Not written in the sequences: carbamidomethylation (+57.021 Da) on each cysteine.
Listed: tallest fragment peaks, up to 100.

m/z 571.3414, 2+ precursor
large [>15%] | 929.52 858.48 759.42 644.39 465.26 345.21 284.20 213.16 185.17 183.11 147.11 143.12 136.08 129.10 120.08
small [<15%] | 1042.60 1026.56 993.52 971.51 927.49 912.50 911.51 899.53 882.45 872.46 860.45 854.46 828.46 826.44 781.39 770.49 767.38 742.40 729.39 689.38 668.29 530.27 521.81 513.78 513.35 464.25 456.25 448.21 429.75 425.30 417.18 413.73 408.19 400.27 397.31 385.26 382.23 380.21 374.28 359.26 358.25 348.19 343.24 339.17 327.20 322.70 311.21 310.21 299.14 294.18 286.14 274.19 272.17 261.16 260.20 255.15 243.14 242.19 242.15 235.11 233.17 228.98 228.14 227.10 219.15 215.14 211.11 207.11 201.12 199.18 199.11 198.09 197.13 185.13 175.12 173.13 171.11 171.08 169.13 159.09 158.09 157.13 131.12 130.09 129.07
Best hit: VIAVDMIKPR
Probability correct: 0.99
Molecular formula: C51H92N14O13S
Monoisotopic mass: 1140.6689 Da
Specificity: one end was not made by the enzyme
Identified fragments:
143.12 → internal AV-28
158.09 → y1-17
171.11 → internal AV
175.12 → y1
185.17 → a2
213.16 → b2
242.19 → internal IK
255.15 → y2-17
272.17 → y2
284.20 → b3
286.14 → internal AVD
322.70 → y5^2
380.21 → y6^2
400.27 → y3
417.18 → internal AVDM
429.75 → y7^2
465.26 → y8^2
513.35 → y4
521.81 → y9^2
644.39 → y5
742.40 → y6-17
759.42 → y6
858.48 → y7
911.51 → y8-18
912.50 → y8-17
929.52 → y8
1042.60 → y9

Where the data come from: Sample details: organism: Metallosphaera javensis; material: whole cells; treatment: none (host monoculture). Digested with trypsin. Instrument: Orbitrap Exploris 480, HCD.